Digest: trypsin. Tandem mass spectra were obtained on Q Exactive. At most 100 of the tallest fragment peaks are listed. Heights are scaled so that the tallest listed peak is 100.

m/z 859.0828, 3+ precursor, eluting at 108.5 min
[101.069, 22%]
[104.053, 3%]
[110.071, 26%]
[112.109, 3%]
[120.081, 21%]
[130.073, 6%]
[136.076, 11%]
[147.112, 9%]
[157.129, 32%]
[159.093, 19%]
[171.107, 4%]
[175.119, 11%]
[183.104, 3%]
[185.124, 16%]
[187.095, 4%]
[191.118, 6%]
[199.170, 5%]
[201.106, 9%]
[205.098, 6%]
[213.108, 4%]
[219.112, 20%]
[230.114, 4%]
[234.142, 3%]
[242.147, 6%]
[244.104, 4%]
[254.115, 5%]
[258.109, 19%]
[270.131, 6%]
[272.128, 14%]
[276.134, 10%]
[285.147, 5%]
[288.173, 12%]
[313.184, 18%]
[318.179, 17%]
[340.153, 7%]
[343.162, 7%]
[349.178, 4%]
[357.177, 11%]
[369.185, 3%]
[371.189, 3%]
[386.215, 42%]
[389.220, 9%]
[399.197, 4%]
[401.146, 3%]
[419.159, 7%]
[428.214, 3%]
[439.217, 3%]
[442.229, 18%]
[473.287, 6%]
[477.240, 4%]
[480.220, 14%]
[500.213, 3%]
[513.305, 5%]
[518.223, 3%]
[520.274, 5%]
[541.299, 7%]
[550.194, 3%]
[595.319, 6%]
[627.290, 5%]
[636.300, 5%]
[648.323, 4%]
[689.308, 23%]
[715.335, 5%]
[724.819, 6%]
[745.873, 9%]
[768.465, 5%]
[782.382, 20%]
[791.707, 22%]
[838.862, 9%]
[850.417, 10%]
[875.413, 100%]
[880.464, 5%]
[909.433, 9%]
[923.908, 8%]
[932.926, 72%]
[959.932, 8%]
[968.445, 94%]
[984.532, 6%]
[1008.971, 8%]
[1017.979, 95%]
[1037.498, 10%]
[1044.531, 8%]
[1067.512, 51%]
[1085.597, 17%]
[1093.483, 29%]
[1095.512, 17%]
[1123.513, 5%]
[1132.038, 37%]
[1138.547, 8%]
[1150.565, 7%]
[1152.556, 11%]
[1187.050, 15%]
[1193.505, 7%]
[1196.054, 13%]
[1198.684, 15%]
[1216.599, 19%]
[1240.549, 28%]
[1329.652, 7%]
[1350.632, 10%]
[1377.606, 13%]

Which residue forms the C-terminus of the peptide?
Arginine (R).

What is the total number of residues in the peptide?
Length: 23 residues.

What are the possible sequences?
AIQEVVAN[+0.9840]GEGRPDEEWVFVSSR (high)

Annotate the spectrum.
imm F (120.081), imm W (159.093), y1 (175.119), int QE-28 (230.114), int QE (258.109), b3 (313.184), int VAN[+0.9840]G (343.162), y3 (349.178), int QEV (357.177), int RPD (369.185), int IQE (371.189), b4 (442.229), a5 (513.305), b5 (541.299), y5 (595.319), y10^2+ (627.290), y13^2+ (782.382), y15^2+ (875.413), y7 (880.464), y16-18^2+ (923.908), y16^2+ (932.926), y17-17^2+ (959.932), y17^2+ (968.445), y18-18^2+ (1008.971), y18^2+ (1017.979), y19^2+ (1067.512), y20-17^2+ (1123.513), y20^2+ (1132.038), y9 (1138.547), y21-18^2+ (1187.050), y21^2+ (1196.054), y11 (1350.632)